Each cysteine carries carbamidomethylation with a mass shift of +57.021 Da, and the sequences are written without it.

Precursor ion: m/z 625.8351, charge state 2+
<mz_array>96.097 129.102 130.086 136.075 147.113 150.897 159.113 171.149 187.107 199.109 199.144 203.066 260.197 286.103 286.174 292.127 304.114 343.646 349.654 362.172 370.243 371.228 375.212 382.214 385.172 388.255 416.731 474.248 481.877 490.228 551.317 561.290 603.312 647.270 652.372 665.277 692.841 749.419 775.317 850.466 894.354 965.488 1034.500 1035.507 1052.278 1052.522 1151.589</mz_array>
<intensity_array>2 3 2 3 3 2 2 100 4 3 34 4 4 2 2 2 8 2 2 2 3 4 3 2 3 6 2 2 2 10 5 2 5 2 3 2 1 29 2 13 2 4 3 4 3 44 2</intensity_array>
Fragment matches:
* 147.11 = y1 +K
* 260.20 = y2 +L
* 388.26 = y3 +Q
* 551.32 = y4 +Y
* 652.37 = y5 +T
* 749.42 = y6 +P
* 375.21 = y6++
* 850.47 = y7 +T
* 965.49 = y8 +D
* 1052.52 = y9 +S
* 1151.59 = y10 +V
* 199.14 = b2 +VV
* 286.17 = b3 +S
* 129.10 = y1-H2O
* 130.09 = y1-NH3
* 370.24 = y3-H2O
* 371.23 = y3-NH3
* 416.73 = y7-H2O++
* 474.25 = y8-H2O++
* 1035.51 = y9-NH3
* 171.15 = a2
* 159.11 = int VS-CO
* 187.11 = int VS
* 199.11 = int TP
* 203.07 = int SD
* 286.10 = int SDT-H2O
* 292.13 = int YQ
* 304.11 = int SDT
* 362.17 = int PTY
* 490.23 = int PTYQ
* 603.31 = int PTYQL
* 136.08 = Y immonium
Shortlist: {"VVSDTPTYQLK": "99%"}
Mods: none | Molecular formula: C56H91N13O19 | Precursor mass error: +0.2 ppm | Intensity explained: 91% | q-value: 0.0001 | Taxon: Aspergillus brasiliensis | Measured neutral mass: 1249.656 Da | Residues the ladder does not order: none

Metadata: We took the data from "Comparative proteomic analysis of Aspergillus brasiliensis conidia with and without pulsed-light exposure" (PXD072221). The sample was sourced from Aspergillus brasiliensis CBS 101740. Proteins briefly migrated in SDS-PAGE, excised as a single band, cysteines alkylated, trypsin digested; label-free LC-MS/MS on a Q Exactive HF. Proteins were proteolysed with trypsin. The instrument was Q Exactive HF.